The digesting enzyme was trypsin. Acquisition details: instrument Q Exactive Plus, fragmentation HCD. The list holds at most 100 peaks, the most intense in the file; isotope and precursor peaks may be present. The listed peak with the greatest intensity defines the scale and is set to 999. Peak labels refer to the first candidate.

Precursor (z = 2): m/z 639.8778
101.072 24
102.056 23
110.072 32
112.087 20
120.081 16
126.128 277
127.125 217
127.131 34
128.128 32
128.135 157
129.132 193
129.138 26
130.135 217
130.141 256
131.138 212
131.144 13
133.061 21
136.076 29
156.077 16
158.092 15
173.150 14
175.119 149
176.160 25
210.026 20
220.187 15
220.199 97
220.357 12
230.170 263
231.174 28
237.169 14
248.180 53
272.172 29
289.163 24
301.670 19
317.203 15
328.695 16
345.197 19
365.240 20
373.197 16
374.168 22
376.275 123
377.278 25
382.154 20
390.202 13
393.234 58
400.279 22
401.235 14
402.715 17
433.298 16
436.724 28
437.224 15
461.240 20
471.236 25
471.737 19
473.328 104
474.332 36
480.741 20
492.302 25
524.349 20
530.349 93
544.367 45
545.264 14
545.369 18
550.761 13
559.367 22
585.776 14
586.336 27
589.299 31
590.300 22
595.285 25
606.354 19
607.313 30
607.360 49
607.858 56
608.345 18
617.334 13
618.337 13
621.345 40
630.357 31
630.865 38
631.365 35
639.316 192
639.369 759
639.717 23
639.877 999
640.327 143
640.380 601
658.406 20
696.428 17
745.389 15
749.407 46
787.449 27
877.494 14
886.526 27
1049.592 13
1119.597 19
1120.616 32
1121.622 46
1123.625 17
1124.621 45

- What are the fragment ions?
  imm(Q): 101.072
imm(E): 102.056
reporter: 126.128
reporter: 127.125
reporter: 127.131
reporter: 128.128
reporter: 128.135
reporter: 129.132
reporter: 129.138
reporter: 130.135
reporter: 130.141
reporter: 131.138
reporter: 131.144
imm(Y): 136.076
intact tag: 230.170
intact tag+i: 231.174
a(1): 365.240
y(1): 376.275
y(1)+i: 377.278
b(1): 393.234
y(2): 433.298
b(2): 492.302
y(3): 530.349
b(3): 621.345
precursor-H2O^2: 630.865
precursor-H2O^2+i: 631.365
precursor^2: 639.877
precursor^2+i: 640.380
y(4): 658.406
b(4): 749.407
y(5): 787.449
y(6): 886.526

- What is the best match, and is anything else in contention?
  {"[+229.1629]-YVEQPGK[+229.1629]": "99%"}

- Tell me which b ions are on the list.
  b1, b2, b3 and b4.